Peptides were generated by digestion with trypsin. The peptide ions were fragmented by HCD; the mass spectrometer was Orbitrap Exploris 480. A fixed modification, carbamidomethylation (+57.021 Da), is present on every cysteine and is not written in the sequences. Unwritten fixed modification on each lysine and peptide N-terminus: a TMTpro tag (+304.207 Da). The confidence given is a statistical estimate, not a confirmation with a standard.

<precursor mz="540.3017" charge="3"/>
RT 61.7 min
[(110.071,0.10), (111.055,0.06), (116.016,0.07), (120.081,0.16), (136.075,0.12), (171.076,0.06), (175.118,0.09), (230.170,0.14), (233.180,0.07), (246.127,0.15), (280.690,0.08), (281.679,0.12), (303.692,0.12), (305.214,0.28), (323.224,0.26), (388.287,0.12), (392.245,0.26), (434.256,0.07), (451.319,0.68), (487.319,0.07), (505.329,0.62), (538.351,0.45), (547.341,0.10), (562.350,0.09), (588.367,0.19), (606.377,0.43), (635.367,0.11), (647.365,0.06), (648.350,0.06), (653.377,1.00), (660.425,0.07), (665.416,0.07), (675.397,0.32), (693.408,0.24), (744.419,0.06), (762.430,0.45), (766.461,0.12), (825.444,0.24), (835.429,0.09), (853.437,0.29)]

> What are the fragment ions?
305.21 [intact tag], 392.25 [b1], 451.32 [y1], 487.32 [b2-H2O], 505.33 [b2], 538.35 [y2], 588.37 [b3-H2O], 606.38 [b3], 635.37 [y3-H2O], 653.38 [y3], 665.42 [a4], 675.40 [b4-H2O], 693.41 [b4], 766.46 [y4], 825.44 [a5], 835.43 [b5-H2O], 853.44 [b5]

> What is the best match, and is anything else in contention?
SLTSCLDSK
Estimated confidence: confident

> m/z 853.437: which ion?
The peak at m/z 853.437 is b5: the first 5 residues (SLTSC), charge 1+.

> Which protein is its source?
Apolipoprotein M (APOM, O95445), residues 163 to 171.

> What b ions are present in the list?
b1, b2, b3, b4 and b5.

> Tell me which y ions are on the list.
y1, y2, y3 and y4.